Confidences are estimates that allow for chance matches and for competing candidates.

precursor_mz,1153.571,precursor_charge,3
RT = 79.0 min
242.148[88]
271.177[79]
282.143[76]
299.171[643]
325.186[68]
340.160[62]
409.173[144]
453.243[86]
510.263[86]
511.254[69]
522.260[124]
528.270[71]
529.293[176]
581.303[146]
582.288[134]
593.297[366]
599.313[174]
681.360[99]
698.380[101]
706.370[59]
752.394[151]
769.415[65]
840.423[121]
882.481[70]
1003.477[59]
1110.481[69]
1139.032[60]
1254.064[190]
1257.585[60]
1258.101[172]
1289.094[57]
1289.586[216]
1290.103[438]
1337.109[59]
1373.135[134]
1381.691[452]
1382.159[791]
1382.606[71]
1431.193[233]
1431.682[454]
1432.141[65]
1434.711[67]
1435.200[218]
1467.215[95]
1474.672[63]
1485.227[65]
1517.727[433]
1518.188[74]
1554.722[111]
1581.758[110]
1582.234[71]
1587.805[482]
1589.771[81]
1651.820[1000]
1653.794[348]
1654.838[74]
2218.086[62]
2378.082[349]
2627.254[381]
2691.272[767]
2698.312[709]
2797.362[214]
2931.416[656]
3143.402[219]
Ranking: {"NALQTAVALAETEAAESHPGGSVSGTTTTIALM(+15.99)DK": 0.90}
Chemical formula: C144H240N40O56S
Calculated mass: 3457.6883 Da
Explained intensity: 37%
Bonds covered: 11 of 34
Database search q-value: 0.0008
Protein: AAA+ ATPase domain-containing protein (SMACR_02851, A0A8S8ZX32)
Residues: 780-814
Precursor neutral mass: 3457.691 Da
Matched peaks:
int(AVA) 242.148
a3 271.177
b3-NH3 282.143
b3 299.171
y3 409.173
b5-H2O 510.263
b5-NH3 511.254
y4 522.260
b5 528.270
y5-CH4SO 529.293
b6-H2O 581.303
b6-NH3 582.288
y5 593.297
b6 599.313
b7-NH3 681.360
b7 698.380
y6 706.370
b8-NH3 752.394
b8 769.415
y26 2+ 1289.094
y27-NH3 2+ 1337.109
y17 1651.820
b17-NH3 1653.794
y30 2931.416

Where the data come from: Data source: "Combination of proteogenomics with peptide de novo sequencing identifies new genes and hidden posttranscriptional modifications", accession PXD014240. Organism(s): Sordaria macrospora. Sample details: strain: R19027 (wild type); genotype: wild type; genome: PRJNA391581; material: mycelium; time: 7 days; medium: BMM liquid medium; method: trypsin digestion, pH 8. The enzyme used for digestion was trypsin.